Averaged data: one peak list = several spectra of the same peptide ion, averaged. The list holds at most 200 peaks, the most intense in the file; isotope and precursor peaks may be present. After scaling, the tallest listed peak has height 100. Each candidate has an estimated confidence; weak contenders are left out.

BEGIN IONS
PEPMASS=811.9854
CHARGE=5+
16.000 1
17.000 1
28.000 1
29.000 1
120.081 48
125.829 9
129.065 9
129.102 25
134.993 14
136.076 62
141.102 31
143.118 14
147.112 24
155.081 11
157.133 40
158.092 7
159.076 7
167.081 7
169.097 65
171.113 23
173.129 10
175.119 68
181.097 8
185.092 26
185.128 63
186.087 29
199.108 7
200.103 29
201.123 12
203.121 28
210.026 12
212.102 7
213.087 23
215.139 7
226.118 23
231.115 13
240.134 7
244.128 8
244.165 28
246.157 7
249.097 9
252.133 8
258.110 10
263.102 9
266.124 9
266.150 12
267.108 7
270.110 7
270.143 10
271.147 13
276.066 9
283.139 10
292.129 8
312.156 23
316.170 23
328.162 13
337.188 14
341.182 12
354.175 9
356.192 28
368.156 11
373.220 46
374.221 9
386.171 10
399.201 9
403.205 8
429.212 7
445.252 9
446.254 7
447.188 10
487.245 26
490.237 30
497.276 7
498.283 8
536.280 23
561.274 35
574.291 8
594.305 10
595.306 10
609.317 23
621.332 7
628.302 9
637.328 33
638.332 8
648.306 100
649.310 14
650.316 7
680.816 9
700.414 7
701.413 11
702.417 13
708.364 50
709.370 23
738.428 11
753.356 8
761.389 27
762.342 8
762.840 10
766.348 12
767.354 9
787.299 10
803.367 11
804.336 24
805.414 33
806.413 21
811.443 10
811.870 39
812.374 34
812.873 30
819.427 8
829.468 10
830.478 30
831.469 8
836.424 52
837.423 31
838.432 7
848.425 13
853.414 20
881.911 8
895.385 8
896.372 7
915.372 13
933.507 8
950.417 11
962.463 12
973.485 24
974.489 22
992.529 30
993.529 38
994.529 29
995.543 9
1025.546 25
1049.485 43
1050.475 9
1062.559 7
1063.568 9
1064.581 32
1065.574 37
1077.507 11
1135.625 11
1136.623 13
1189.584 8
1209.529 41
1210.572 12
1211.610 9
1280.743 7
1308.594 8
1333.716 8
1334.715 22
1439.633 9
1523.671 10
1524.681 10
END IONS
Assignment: AAVEGC(+57.02)VNHMWTISC(+57.02)LQLHPKAIMVC(+57.02)DEPSTMELK (confidence 0.60)
Fragment ions:
147.112,y1
621.332,y5
708.364,y6
805.414,y7
403.205,y7 2+
1049.485,y9
1209.529,y10
1308.594,y11
1439.633,y12
129.102,y1-H2O
252.133,y4-NH3 2+
803.367,y14-H2O 2+
709.370,y6 13C
806.413,y7 13C
1050.475,y9 13C

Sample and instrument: Taxon: Escherichia coli. MS2 fragmentation method: HCD.